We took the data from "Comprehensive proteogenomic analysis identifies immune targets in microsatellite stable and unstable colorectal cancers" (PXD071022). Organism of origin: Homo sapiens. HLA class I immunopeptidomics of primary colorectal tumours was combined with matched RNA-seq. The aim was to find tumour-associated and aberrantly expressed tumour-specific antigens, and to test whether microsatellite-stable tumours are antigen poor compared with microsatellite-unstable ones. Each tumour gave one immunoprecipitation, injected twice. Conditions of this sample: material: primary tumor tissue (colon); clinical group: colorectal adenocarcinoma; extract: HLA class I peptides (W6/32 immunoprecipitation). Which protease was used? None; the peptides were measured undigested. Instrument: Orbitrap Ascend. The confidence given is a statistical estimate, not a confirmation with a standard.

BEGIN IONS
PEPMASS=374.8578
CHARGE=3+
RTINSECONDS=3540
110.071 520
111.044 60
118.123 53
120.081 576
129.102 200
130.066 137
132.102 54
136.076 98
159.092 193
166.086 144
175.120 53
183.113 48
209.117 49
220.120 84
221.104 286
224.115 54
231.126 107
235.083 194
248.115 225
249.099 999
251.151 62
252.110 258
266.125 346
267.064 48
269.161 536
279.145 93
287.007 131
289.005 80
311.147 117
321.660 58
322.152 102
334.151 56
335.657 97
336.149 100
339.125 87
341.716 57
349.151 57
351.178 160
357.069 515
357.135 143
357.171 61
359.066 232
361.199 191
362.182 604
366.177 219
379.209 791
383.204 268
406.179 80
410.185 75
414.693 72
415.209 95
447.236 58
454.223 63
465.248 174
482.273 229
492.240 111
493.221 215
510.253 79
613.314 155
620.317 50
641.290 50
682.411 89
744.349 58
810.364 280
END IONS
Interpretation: QHIMMVNHL
Estimated confidence: high
Cleavages seen: 7 of 8; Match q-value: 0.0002; Protein match: Eukaryotic translation initiation factor 4 gamma 3 (EIF4G3, O43432); Protein's organism: Homo sapiens; Neutral mass: 1121.552 Da; Order not shown by the fragments: Q1-H2
Interpreted peaks: 110.071: imm(H) | 132.102: y1 | 224.115: internal-NH-CO | 248.115: b2-H2O | 249.099: b2-NH3 | 251.151: y2-H2O | 252.110: internal-NH | 266.125: b2 | 269.161: y2 | 351.178: internal-VNH | 361.199: b3-H2O | 362.182: b3-NH3 | 366.177: y3-NH3 | 379.209: b3 | 383.204: y3 | 465.248: y4-NH3 | 482.273: y4 | 492.240: b4-H2O | 493.221: b4-NH3 | 510.253: b4 | 613.314: y5 | 641.290: b5 | 744.349: y6